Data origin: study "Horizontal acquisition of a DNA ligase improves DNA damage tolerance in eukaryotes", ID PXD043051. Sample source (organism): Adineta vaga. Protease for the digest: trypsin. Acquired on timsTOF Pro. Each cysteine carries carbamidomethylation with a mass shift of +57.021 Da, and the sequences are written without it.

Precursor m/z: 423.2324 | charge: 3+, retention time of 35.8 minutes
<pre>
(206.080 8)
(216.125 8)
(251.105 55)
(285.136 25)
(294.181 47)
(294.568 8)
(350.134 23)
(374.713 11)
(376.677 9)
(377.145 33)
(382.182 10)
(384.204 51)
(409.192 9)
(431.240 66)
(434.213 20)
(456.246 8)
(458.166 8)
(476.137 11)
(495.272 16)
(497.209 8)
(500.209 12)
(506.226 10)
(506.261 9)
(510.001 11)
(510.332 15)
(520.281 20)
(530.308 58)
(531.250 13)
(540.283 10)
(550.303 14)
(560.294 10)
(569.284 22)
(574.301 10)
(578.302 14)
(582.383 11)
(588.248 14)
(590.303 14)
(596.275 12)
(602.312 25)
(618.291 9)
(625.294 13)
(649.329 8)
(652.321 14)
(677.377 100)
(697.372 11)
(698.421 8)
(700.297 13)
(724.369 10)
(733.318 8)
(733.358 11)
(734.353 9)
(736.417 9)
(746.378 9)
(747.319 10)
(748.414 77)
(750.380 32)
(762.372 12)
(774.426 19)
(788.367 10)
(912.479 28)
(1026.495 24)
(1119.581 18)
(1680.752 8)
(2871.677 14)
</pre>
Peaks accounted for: y2 +FK = 294.181, y3 +H = 431.240, y3^2+ = 216.125, y4 +V = 530.308, y5 +F = 677.377, y6 +A = 748.414, y6^2+ = 374.713, y7^2+ +Y = 456.246, y8 +D = 1026.495, b4 = 520.281, y9-NH3^2+ = 569.284, int DYA = 350.134, int FVH = 384.204
Likeliest peptide: LKDYAFVHFK
Certainty: near certain
Not ruled out: -
Modified residues: none | Bond coverage: 7 of 9